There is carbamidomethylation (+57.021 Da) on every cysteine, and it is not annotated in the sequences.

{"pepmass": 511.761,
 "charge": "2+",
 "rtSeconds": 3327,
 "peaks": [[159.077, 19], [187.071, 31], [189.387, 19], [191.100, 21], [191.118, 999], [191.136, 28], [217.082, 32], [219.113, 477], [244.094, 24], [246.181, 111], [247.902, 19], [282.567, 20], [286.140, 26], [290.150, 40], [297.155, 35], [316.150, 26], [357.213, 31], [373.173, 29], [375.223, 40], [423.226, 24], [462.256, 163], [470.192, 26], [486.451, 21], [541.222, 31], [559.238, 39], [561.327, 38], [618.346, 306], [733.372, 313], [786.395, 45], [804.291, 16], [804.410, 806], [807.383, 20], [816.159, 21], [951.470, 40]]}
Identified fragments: 246.181 is y2 +VK; 375.223 is y3 +E; 618.346 is y5 +KD; 357.213 is y3-18
Interpretation: QEFKDEVK
Reliability: probable, 90%
Monoisotopic mass: 1021.5080 Da | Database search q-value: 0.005 | Protein: NADH-quinone oxidoreductase subunit C/D 2 (nuoC2, O67335) | Protein positions: 14-21 | Organism: Aquifex aeolicus | Precursor neutral mass: 1021.507 Da | Order not shown by the fragments: Q1-F3, K4-D5, V7-K8

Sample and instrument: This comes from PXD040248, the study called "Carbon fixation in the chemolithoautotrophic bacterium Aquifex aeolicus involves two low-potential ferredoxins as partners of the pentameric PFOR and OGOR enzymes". Biological source: Aquifex aeolicus. The sample: strain: VF5; material: cells; medium: SME mineral medium with H2/CO2 and thiosulfate; time: late exponential phase; extract: soluble fraction. Enzymatic digestion was performed using trypsin. The instrument was Q Exactive, and the fragmentation method was HCD.